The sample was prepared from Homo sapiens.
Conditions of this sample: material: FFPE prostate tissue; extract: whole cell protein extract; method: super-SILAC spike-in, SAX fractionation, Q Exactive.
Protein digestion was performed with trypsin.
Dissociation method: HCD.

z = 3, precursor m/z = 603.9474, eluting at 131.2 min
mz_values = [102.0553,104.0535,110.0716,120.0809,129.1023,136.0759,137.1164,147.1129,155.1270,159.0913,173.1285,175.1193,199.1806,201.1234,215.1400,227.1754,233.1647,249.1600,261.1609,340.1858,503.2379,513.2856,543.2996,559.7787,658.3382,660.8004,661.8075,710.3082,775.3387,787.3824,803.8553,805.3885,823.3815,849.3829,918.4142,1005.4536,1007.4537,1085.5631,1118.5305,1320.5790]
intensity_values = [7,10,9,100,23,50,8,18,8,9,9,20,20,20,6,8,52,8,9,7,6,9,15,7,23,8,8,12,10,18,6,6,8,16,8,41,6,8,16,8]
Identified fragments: imm(E) at 102.0553; imm(M) at 104.0535; imm(H) at 110.0716; imm(F) at 120.0809; internal SL-28 at 173.1285; y1 at 175.1193; internal SL at 201.1234; a2 at 233.1647; b2 at 261.1609; y8(2+) at 503.2379; y9(2+) at 559.7787; y5 at 658.3382; y11(2+) at 660.8004; y13(2+) at 775.3387; y6 at 787.3824; b7 at 805.3885; y7 at 918.4142; y8 at 1005.4536; y9 at 1118.5305; y11 at 1320.5790
Likeliest peptide: IFNDN[Deamidated]SLSMEAFQHR, 0.90 / IFN[Deamidated]DNSLSMEAFQHR, 0.10
The doubt is over which residue is modified.
PTMs: deamidation on N5; Chemical formula: C78H116N22O26S; Mass error: +2.9 ppm; Cleavages seen: 8 of 14; Species: Homo sapiens; Order not fixed by the main ion series: I1-F2, N3-D4, N5-S6, A11-H14